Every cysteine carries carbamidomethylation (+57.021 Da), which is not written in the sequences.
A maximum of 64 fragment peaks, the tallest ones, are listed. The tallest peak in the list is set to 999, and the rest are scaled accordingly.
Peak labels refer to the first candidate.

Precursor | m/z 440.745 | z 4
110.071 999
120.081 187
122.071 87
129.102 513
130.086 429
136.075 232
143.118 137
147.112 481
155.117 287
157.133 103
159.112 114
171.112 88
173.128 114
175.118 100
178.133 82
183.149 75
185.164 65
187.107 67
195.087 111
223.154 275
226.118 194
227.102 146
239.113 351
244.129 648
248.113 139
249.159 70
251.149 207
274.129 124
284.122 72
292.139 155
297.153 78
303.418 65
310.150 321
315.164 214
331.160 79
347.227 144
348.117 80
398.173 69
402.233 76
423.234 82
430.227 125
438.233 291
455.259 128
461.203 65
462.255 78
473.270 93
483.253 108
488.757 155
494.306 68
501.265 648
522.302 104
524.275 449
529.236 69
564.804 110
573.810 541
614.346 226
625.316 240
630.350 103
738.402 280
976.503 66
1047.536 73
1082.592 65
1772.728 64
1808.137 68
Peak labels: imm(H) = 110.071; b2 = 244.129; b5 = 501.265; y10^2 = 573.810; y1-H2O = 129.102; y1 = 147.112; y9^2 = 524.275; y1-NH3 = 130.086; internal-TH = 239.113; internal-ATH = 310.150; y7^2 = 438.233; y6 = 738.402; internal-HI-CO = 223.154; y5 = 625.316; imm(Y) = 136.075; b6 = 614.346; internal-HI = 251.149; b2-H2O = 226.118; y8^2 = 488.757; internal-ATH-H2O = 292.139; b2-NH3 = 227.102; y3 = 347.227; internal-VA-CO = 143.118; b4 = 430.227; internal-SV-CO = 159.112; y10-H2O^2 = 564.804; b5-H2O = 483.253; y11^2 = 630.350; a5 = 473.270; internal-VA = 171.112; internal-ATHI = 423.234; b3 = 331.160; y4 = 462.255; a4 = 402.233; y9 = 1047.536; internal-HIYD = 529.236; internal-SV = 187.107; y8 = 976.503
Candidate: KDSVAIVATHIYDSLK (confident)
Modified residues: none; Explained intensity: 78%; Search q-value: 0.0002; Species: Brugia malayi

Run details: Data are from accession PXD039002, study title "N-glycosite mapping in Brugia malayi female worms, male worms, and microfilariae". The sample originates from Brugia malayi. The sample: material: microfilariae; time: microfilariae; treatment: PNGase F deglycosylation in 18O water; extract: total tryptic peptides (no enrichment). The peptides result from digestion with trypsin. Spectra were recorded on Q Exactive using HCD fragmentation.